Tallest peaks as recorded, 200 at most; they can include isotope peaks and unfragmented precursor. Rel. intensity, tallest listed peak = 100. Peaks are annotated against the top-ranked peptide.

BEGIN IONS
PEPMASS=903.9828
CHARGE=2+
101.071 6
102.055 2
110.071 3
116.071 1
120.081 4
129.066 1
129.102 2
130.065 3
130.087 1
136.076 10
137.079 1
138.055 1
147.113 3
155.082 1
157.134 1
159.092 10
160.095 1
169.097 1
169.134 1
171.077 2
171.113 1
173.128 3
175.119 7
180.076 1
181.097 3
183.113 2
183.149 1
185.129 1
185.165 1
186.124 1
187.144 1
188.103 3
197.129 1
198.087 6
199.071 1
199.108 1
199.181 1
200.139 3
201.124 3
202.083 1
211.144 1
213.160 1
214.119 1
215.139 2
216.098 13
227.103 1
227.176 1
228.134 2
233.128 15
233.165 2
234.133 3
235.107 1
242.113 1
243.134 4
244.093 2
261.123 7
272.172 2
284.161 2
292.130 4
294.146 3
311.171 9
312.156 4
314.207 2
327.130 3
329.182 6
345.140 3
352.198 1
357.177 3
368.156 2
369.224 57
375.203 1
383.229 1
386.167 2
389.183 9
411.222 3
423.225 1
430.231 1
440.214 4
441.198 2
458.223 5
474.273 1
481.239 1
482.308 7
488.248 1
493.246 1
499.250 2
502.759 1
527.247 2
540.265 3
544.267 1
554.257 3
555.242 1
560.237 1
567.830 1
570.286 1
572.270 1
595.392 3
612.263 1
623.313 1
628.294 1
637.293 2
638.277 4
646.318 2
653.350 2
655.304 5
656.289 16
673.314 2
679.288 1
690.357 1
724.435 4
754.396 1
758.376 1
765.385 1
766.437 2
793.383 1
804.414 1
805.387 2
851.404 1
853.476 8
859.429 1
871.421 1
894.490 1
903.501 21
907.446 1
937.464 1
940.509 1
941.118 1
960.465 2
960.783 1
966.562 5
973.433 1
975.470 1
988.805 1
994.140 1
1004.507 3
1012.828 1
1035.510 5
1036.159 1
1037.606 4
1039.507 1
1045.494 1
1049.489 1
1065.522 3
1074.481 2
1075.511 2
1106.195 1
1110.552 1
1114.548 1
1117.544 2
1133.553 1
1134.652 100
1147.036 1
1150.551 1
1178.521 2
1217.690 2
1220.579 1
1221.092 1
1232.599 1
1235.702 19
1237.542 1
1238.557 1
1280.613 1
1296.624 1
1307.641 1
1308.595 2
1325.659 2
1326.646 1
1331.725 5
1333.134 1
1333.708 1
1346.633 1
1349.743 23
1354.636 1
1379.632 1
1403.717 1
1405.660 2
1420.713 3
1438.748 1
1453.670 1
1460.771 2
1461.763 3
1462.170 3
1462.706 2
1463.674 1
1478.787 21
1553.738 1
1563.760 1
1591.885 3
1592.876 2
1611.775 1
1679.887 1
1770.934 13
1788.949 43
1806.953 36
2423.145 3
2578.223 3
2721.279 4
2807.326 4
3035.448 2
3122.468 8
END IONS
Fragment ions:
175.119: y1
272.172: y2
369.224: y3
482.308: y4
595.392: y5
724.435: y6
853.476: y7
966.562: y8
1037.606: y9
1134.652: y10
567.830: y10++
1235.702: y11
1349.743: y12
1478.787: y13
216.098: b2
329.182: b3
458.223: b4
572.270: b5
673.314: b6
1325.659: b12
1438.748: b13
352.198: y3-NH3
1217.690: y11-H2O
1331.725: y12-H2O
1460.771: y13-H2O
1461.763: y13-NH3
198.087: b2-H2O
199.071: b2-NH3
311.171: b3-H2O
312.156: b3-NH3
440.214: b4-H2O
441.198: b4-NH3
554.257: b5-H2O
555.242: b5-NH3
655.304: b6-H2O
656.289: b6-NH3
937.464: b9-NH3
1065.522: b10-H2O
1307.641: b12-H2O
101.071: a1
188.103: a2
430.231: a4
1806.953: precursor
157.134: internal-AL-CO
169.097: internal-PA
171.113: internal-TP-CO
173.128: internal-SI-CO
181.097: internal-TP-H2O
183.113: internal-SI-H2O
183.149: internal-LP-CO
185.129: internal-AL
199.108: internal-TP
199.181: internal-LL-CO
201.124: internal-SI
211.144: internal-LP
215.139: internal-IE-CO
227.176: internal-LL
243.134: internal-IE
244.093: internal-EN
327.130: internal-ENT-H2O
345.140: internal-ENT
357.177: internal-IEN
383.229: internal-TPAL
411.222: internal-PALE
540.265: internal-PALEE
653.350: internal-PALEEL
102.055: immonium E
Likeliest peptide: QSIENTPALEELLPPR
Certainty: confident, 99%
Alternatives: n/a
Modified residues: none
Chemical formula: C79H131N21O27
Precursor mass error: -0.7 ppm
Matched intensity: 59%
Bonds covered: 14 of 15
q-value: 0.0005
Measured neutral mass: 1805.951 Da
Residues whose order the peaks leave open: Q1-S2

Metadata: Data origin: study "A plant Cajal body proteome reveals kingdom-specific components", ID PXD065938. Organism(s): Nicotiana benthamiana. Sample details: material: leaf nuclear fractions and isolated Cajal bodies; extract: fluorescence-activated sorted nuclei and particles, crosslink reversed; method: label-free, Orbitrap Exploris 480, top20 HCD; pooled peak list. The digesting enzyme was trypsin. Multiply charged fragments may be listed at their singly charged m/z, since the data were charge-deconvoluted.